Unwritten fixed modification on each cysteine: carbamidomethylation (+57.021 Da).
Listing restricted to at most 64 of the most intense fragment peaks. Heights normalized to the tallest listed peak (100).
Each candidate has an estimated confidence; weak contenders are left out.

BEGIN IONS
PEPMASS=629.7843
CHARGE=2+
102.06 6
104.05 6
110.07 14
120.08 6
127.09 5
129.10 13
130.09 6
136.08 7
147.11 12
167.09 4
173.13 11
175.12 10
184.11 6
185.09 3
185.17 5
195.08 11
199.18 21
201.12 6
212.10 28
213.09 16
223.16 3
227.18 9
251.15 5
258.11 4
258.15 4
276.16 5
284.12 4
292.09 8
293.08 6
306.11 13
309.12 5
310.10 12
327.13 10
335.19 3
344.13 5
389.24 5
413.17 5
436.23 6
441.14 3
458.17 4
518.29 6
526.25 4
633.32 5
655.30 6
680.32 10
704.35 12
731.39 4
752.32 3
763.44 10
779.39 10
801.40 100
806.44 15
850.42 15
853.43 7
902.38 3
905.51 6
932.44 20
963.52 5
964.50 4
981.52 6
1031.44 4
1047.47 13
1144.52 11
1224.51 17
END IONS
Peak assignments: y1 +K at 147.11, y2 +E at 276.16, y3 +L at 389.24, y4 +E at 518.29, y5 +D at 633.32, y6 +A at 704.35, y7 +P at 801.40, y8 +M at 932.44, y9 +D at 1047.47, y10 +P at 1144.52, b2 +NP at 212.10, b3 +D at 327.13, b4 +M at 458.17, y1-H2O at 129.10, y1-NH3 at 130.09, y2-H2O at 258.15, b2-NH3 at 195.08, b3-H2O at 309.12, b3-NH3 at 310.10, b4-NH3 at 441.14, a2 at 184.11, internal-PD-CO at 185.09, internal-PD at 213.09, internal-PAD at 284.12, internal-PDM at 344.13, internal-PADE at 413.17, internal-PADEL at 526.25, internal-PADELE at 655.30, E immonium at 102.06, M immonium at 104.05
Possible peptides: {"NPDMPADELEK": 0.99}
PTMs: none
Elemental formula: C52H83N13O21S
Calculated mass: 1257.5547 Da
Precursor error: -0.5 ppm
Matched intensity: 57%
Protein match: Arginine--tRNA ligase (argS, A0ABD0BUD5)
Residues: 409-419
Protein's organism: Enterobacter cloacae
Observed mass: 1257.554 Da

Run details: The sample was prepared from Enterobacter cloacae. Proteins were digested with trypsin. Instrument | Q Exactive Plus. The software merged each recognised isotope cluster into one peak at charge 1.